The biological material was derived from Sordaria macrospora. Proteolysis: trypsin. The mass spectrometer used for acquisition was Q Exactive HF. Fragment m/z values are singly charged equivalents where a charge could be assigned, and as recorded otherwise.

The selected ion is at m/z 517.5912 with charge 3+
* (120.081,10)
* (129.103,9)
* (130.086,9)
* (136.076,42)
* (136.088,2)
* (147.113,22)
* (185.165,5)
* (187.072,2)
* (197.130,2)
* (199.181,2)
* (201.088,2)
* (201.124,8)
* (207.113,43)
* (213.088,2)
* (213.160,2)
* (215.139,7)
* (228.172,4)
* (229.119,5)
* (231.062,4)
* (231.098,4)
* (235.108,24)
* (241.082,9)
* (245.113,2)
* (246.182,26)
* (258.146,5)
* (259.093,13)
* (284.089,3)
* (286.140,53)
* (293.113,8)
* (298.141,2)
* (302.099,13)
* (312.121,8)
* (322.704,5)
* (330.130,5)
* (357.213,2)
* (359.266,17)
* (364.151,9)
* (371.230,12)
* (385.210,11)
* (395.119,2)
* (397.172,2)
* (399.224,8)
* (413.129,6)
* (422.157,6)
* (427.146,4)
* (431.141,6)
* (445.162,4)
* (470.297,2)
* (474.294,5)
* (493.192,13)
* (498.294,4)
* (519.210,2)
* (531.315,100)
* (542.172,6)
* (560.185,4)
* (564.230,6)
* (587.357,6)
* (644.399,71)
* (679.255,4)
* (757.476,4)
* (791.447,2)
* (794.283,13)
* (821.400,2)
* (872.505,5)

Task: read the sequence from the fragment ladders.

Neutral precursor mass: 1549.752 Da, from m/z 517.5912 at charge 3+.

y series, read from the C-terminus, beginning at water plus a proton (19.018):
y1 147.113: +128.095 = K
y2 246.182: +99.069 = V
y3 359.266: +113.084 = L/I
y4 474.294: +115.028 = D
y5 531.315: +57.021 = G
y6 644.399: +113.084 = L/I
y7 757.476: +113.077 = L/I
y8 872.505: +115.029 = D
MH+ exceeds the last y ion by 678.25, corresponding to an unassigned stretch

b ions: N-terminus first, starting mass one proton (1.007):
b2 235.108: +234.101 = a gap that could be A + Y, or F + S, or H + P
b3 364.151: +129.043 = E
b4 493.192: +129.041 = E
b5 564.230: +71.038 = A
b6 679.255: +115.025 = a mass that would fit D
b7 794.283: +115.028 = D

That gives [gap 234.101]EEA[gap 115.025]DLLGDLVK; these steps do not settle the rest. Each L may be isoleucine.

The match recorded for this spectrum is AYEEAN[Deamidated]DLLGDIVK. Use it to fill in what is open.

AY accounts for the 234.101 gap (calc. 234.100).
N[Deamidated] accounts for the 115.025 gap (calc. 115.027).
Total: 1549.751 Da calculated, 1549.752 Da from the precursor.

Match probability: 99%
Peak labels:
147.113: y1
246.182: y2
359.266: y3
474.294: y4
531.315: y5
644.399: y6
322.704: y6++
757.476: y7
872.505: y8
235.108: b2
364.151: b3
493.192: b4
564.230: b5
679.255: b6
794.283: b7
129.103: y1-H2O
130.086: y1-NH3
228.172: y2-H2O
207.113: a2
185.165: int. IV-CO
187.072: int. AN[Deamidated]
201.088: int. EA
201.124: int. DL-CO
213.160: int. IV
229.119: int. DL
231.062: int. N[Deamidated]D
231.098: int. EE-CO
241.082: int. EE-H2O
259.093: int. EE
286.140: int. LGD
293.113: int. YE
302.099: int. AN[Deamidated]D
312.121: int. EEA-H2O
330.130: int. EEA
385.210: int. GDIV
399.224: int. DLLG
422.157: int. YEE
431.141: int. EAN[Deamidated]D
136.076: immonium Y